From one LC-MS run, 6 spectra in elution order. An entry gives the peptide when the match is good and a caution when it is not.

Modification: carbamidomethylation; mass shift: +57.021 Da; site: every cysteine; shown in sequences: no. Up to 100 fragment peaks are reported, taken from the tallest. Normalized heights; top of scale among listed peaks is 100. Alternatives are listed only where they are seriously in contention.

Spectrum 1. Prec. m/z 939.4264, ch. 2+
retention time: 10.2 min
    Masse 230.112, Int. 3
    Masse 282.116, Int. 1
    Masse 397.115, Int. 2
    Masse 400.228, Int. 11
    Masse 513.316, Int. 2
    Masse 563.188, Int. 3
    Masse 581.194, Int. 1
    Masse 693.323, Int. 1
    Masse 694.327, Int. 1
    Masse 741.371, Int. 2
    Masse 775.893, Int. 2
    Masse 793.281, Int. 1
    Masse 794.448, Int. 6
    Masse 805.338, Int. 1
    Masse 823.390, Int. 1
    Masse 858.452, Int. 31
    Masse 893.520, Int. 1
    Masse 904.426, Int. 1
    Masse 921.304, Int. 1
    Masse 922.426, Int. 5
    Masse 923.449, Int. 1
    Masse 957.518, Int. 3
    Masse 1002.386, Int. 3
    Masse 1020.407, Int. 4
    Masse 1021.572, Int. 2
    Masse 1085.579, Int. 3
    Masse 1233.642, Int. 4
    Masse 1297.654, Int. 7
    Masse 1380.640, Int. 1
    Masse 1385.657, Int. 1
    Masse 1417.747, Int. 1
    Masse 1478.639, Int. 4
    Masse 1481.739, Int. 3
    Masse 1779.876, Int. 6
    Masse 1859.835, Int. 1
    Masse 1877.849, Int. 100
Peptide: TQS[Phospho]PSPDQVPTM[Oxidation]IPQR
Est. probability: 98%
Other possibilities: -
Formula: C75H125N22O30PS
Order not fixed by the main ion series: T1-Q2, P4-S5, P6-D7, P10-M12, P14-R16
Fragment assignments:
b2	230.112
b3	397.115
y3	400.228
y4	513.316
b5-H2O	563.188
b5	581.194
y13 2+	741.371
y14-H3PO4 2+	775.893
b7	793.281
y7-CH4SO	794.448
y7	858.452
y8-CH4SO	893.520
b9-H3PO4	922.426
y8	957.518
b9-H2O	1002.386
b9	1020.407
y9	1085.579
y11	1297.654
b13-H3PO4	1380.640
y13-CH4SO	1417.747
b13	1478.639
y13	1481.739
precursor	1877.849

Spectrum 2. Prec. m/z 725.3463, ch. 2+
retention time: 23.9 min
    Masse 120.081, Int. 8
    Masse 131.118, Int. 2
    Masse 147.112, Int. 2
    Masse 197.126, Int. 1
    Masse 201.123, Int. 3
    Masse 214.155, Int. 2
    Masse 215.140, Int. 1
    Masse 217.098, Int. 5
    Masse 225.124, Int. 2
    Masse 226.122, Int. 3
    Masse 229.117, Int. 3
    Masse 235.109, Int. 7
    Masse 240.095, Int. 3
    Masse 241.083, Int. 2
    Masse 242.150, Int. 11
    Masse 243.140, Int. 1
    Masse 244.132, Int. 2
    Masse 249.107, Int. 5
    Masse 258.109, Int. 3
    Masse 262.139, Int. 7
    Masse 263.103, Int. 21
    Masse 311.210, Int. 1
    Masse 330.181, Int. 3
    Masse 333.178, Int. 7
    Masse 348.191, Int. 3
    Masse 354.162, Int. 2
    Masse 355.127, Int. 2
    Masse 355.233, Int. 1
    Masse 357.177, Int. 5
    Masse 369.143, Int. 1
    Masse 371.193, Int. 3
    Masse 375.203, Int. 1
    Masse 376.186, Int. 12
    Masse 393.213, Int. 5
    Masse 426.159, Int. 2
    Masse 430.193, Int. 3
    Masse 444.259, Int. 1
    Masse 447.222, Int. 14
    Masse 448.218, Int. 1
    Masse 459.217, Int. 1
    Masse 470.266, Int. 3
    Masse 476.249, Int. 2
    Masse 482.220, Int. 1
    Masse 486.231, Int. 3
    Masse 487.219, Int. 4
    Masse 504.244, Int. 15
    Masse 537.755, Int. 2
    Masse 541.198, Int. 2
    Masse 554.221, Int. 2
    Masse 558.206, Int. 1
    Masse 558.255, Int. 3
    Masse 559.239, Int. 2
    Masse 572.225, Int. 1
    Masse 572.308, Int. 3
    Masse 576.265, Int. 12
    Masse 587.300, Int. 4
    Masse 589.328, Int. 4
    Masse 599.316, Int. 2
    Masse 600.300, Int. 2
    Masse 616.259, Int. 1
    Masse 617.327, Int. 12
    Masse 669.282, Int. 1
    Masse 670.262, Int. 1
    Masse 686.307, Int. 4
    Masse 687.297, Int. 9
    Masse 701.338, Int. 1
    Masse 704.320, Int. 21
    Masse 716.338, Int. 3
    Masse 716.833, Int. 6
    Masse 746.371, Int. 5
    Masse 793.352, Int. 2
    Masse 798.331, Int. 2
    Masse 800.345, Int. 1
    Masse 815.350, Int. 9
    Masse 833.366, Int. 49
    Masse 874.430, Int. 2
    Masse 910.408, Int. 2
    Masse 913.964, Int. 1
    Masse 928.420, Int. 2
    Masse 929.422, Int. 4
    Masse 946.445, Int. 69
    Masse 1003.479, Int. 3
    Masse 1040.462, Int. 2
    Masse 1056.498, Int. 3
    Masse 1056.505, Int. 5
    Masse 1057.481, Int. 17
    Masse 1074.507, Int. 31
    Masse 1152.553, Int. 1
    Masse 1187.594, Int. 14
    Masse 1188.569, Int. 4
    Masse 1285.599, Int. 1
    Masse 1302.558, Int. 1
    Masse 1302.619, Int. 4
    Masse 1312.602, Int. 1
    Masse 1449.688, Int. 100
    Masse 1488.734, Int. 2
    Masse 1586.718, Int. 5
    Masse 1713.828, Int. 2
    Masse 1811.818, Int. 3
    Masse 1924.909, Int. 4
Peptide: FDIQLEQENADK
Est. probability: 99%
Other possibilities: -
Formula: C62H96N16O24
Order not fixed by the main ion series: none
Fragment assignments:
imm(F)	120.081
y1	147.112
int DI-CO	201.123
int IQ-CO	214.155
int DI	229.117
a2	235.109
int IQ	242.150
y2-H2O	244.132
int EQ	258.109
y2	262.139
b2	263.103
y3	333.178
a3	348.191
int IQL	355.233
int DIQ	357.177
int QLE	371.193
b3	376.186
y4-NH3	430.193
y4	447.222
a4	476.249
b4-H2O	486.231
b4-NH3	487.219
b4	504.244
y9 2+	537.755
y5-H2O	558.255
y5-NH3	559.239
y5	576.265
b5-H2O	599.316
b5-NH3	600.300
b5	617.327
y6-H2O	686.307
y6-NH3	687.297
y6	704.320
precursor-H2O 2+	716.338
precursor-NH3 2+	716.833
b6	746.371
y7-H2O	815.350
y7	833.366
b7	874.430
y8-NH3	929.422
y8	946.445
b8	1003.479
y9-H2O	1056.498
y9-NH3	1057.481
y9	1074.507
y10	1187.594
b10	1188.569
y11-NH3	1285.599
y11	1302.619
precursor	1449.688

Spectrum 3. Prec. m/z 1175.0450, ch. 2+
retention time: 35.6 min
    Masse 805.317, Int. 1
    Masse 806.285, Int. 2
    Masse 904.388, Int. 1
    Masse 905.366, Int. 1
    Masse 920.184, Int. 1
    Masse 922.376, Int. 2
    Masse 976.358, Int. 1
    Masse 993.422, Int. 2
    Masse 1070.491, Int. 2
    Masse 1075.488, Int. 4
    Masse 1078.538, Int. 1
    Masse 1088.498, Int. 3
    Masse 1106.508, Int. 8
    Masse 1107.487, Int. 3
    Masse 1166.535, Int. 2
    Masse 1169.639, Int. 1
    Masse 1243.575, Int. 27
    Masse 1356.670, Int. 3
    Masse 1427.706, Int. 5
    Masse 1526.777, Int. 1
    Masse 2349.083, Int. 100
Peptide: GGSTGYDNAVALPAGGAGDEEELAK
Est. probability: 60%
Other possibilities: -
Fragment assignments:
b9-H2O	805.317
b9-NH3	806.285
b10-H2O	904.388
b10-NH3	905.366
b10	922.376
b11	993.422
y11	1075.488
b12-H2O	1088.498
b12	1106.508
precursor-NH3 2+	1166.535
y13	1243.575
y14	1356.670
y15	1427.706
y16	1526.777
precursor	2349.083

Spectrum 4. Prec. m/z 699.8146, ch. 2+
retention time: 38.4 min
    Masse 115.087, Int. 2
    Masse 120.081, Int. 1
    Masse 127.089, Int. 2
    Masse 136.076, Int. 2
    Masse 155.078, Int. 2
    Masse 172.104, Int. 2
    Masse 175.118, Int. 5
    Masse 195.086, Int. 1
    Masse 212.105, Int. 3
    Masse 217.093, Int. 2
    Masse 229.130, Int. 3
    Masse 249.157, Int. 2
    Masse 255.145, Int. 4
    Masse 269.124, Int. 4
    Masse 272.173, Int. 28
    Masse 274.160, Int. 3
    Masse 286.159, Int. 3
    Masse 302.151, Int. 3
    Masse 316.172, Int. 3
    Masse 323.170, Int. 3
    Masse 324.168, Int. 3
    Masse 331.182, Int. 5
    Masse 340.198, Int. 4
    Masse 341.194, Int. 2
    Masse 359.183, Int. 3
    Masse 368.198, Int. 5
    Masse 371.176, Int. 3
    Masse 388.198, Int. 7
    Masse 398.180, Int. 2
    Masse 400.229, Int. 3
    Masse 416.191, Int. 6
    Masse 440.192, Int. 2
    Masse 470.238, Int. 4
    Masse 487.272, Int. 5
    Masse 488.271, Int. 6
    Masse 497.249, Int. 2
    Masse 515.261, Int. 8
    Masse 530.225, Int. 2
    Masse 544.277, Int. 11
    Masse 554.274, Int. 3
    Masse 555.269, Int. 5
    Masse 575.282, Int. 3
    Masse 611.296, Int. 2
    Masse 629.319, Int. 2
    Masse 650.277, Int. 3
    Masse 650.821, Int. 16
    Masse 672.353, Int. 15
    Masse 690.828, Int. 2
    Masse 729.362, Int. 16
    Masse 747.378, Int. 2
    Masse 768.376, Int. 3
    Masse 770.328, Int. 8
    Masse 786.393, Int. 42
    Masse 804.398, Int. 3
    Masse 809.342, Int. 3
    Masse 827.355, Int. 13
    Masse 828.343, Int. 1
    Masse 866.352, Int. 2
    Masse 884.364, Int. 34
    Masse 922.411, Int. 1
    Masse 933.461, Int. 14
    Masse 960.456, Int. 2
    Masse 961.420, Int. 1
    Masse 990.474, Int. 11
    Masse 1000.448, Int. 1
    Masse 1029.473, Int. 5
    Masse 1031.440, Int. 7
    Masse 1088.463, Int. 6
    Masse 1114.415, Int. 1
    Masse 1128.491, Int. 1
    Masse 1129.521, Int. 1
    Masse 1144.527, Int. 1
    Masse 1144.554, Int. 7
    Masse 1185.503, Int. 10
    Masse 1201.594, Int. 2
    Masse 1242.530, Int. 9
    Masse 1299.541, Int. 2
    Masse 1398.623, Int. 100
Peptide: VGGPGFGGPSFS[Phospho]PR
Est. probability: 98%
Other possibilities: -
Formula: C60H88N17O20P
Order not fixed by the main ion series: P9-F11
Fragment assignments:
imm(F)	120.081
y1	175.118
int GGP	212.105
y2-NH3	255.145
int GGPG	269.124
y2	272.173
int PGF	302.151
a5	340.198
y3-H3PO4	341.194
b5	368.198
int PGFGG	416.191
y4-H3PO4	488.271
b6-H2O	497.249
b6	515.261
y11-H3PO4 2+	544.277
b7-H2O	554.274
y5-H3PO4	575.282
b8-H2O	611.296
y13 2+	650.277
precursor-H3PO4 2+	650.821
y6-H3PO4	672.353
y7-H3PO4	729.362
y6	770.328
y8-H3PO4	786.393
y7-H2O	809.342
y7	827.355
y8-H2O	866.352
y8	884.364
y9-H3PO4	933.461
b11	960.456
y10-H3PO4	990.474
b12-H3PO4	1029.473
y9	1031.440
y10	1088.463
y12-H3PO4	1144.554
y11	1185.503
y13-H3PO4	1201.594
y12	1242.530
y13	1299.541
precursor	1398.623

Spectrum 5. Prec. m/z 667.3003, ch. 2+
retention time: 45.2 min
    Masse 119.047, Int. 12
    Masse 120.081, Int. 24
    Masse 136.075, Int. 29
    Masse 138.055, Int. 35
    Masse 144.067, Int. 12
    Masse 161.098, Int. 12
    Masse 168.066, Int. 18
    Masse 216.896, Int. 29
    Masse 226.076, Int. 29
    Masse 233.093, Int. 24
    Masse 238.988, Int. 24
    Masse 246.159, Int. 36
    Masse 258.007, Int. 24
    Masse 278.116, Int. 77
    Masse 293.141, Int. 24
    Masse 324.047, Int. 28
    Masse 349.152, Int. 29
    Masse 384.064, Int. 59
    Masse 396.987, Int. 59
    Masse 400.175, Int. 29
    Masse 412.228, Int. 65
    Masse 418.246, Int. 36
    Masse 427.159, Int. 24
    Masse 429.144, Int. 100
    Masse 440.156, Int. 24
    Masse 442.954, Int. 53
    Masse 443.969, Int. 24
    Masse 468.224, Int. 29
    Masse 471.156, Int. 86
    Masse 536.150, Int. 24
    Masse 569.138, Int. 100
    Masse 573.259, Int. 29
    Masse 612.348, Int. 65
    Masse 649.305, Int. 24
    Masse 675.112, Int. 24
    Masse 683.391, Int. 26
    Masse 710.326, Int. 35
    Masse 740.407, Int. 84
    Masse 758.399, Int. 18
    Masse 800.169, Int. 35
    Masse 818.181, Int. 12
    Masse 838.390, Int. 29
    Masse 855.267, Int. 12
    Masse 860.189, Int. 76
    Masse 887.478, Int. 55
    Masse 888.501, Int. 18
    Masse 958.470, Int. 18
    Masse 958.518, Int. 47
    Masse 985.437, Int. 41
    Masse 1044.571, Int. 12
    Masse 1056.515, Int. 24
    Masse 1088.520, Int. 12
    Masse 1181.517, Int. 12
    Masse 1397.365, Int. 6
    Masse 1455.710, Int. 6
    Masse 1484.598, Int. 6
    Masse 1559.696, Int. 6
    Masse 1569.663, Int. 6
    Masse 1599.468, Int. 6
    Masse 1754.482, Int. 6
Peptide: YNAFGASLPS[Phospho]AR
Est. probability: 99%
Other possibilities: -
Formula: C56H85N16O20P
Order not fixed by the main ion series: Y1-N2, G5-A6, S7-S10, A11-R12
Fragment assignments:
imm(F)	120.081
imm(Y)	136.075
y2	246.159
b2	278.116
b3	349.152
y4-H3PO4	412.228
y6-H3PO4	612.348
y7-H3PO4	683.391
y6	710.326
y8-H3PO4	740.407
y8	838.390
y9-H3PO4	887.478
y10-H3PO4	958.518
y9	985.437
y10	1056.515

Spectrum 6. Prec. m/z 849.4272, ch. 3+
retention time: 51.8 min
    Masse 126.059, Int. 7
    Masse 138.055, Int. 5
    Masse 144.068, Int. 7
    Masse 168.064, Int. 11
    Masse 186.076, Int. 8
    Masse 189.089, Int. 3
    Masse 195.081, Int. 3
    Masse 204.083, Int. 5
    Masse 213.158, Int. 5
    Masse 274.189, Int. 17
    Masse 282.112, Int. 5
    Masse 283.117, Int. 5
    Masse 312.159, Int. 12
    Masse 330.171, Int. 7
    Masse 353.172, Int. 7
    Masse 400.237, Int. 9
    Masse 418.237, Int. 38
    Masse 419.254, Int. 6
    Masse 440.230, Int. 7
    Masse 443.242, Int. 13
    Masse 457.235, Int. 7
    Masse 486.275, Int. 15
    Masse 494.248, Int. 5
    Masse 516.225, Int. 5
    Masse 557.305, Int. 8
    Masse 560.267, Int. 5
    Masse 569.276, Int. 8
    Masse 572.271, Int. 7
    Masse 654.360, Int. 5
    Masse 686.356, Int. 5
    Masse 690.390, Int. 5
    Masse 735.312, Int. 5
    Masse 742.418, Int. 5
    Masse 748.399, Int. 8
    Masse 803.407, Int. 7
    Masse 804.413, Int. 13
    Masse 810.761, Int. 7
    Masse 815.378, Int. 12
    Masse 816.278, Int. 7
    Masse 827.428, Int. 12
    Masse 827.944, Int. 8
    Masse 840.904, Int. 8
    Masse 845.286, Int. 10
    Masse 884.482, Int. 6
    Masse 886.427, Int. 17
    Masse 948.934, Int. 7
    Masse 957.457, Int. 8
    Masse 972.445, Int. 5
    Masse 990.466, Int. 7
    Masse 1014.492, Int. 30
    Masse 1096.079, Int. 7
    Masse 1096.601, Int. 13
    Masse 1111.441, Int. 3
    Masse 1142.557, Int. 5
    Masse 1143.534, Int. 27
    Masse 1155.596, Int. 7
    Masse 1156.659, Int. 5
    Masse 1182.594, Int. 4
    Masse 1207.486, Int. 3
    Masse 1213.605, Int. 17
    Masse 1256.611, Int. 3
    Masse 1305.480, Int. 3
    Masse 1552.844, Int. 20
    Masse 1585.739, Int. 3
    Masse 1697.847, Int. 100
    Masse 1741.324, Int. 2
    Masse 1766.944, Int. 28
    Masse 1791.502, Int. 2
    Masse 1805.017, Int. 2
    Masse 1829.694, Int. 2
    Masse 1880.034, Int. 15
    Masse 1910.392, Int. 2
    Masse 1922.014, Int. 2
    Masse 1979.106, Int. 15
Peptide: STS[Phospho]PDVILTGPSRPPTTYPVQPR
Est. probability: 75%
Other possibilities: S[Phospho]TSPDVILTGPSRPPTTYPVQPR (20%)
These differ only in where the modification sits.
Fragment assignments, assuming the first:
b2	189.089
y3	400.237
y13 2+	748.399
y15 2+	827.428
y20 2+	1096.079
y10	1155.596
y14	1552.844
b15	1585.739
y16	1766.944
y17	1880.034
y18	1979.106
Probably co-isolated: ISELLEGAAEEAPDVR/2 at m/z 849.93, with y5 557.305, y9 957.457, b11 1142.557, y12 1256.611

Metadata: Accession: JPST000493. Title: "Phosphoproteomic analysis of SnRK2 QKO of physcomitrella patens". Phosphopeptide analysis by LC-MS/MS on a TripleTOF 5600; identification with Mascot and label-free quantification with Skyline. Sample details: organism: Physcomitrella patens. Digestion enzyme: trypsin. The measurements were made on TripleTOF 5600.